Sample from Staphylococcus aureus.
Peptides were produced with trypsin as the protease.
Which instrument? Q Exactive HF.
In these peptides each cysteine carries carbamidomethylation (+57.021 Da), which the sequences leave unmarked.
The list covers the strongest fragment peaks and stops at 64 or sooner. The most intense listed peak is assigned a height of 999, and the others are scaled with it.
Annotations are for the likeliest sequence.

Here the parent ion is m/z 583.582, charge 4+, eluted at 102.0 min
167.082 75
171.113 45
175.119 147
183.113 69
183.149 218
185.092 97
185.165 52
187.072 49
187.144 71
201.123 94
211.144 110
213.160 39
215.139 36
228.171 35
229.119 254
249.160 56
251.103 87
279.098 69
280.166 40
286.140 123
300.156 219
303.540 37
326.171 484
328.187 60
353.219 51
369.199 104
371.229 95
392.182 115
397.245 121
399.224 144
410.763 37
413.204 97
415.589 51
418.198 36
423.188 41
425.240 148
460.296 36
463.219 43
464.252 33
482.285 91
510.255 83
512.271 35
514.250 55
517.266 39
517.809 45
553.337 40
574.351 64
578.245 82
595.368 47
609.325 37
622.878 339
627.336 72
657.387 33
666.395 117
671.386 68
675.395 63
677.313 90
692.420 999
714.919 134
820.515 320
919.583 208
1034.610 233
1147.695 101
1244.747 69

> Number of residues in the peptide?
Peptide length = 21 residues.

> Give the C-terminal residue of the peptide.
R (arginine).

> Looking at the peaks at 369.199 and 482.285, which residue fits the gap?
Observed 113.086, residue mass 113.084, matched to leucine or isoleucine (L/I).

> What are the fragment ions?
175.119,y1 +R
369.199,y3 +GH
482.285,y4 +I
595.368,y5 +I
692.420,y6 +P
820.515,y7 +K
410.763,y7 2+
919.583,y8 +V
460.296,y8 2+
1034.610,y9 +D
517.809,y9 2+
1147.695,y10 +L
574.351,y10 2+
1244.747,y11 +P
622.878,y11 2+
415.589,y11 3+
666.395,y12 2+ +S
714.919,y13 2+ +P
229.119,b2 +LD
300.156,b3 +A
399.224,b4 +V
627.336,b6 +ID
675.395,y6-NH3
657.387,y12-H2O 2+
609.325,b6-H2O
201.123,a2
371.229,a4
167.082,int PS-H2O
171.113,int AV
183.149,int LP-CO
185.092,int PS
185.165,int VI-CO
187.072,int DA
211.144,int LP
213.160,int VI
228.171,int VK
251.103,int DY-CO
279.098,int DY
286.140,int DAV
326.171,int PLD
328.187,int VID
392.182,int IDY
413.204,int SPLD
425.240,int PLDV
510.255,int PSPLD
553.337,int PLDVK

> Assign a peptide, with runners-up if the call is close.
LDAVIDYLPSPLDVKPIIGHR - confident, 99%

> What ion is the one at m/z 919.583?
The signal at m/z 919.583 corresponds to y8, namely the last 8 residues (VKPIIGHR), charge 1+.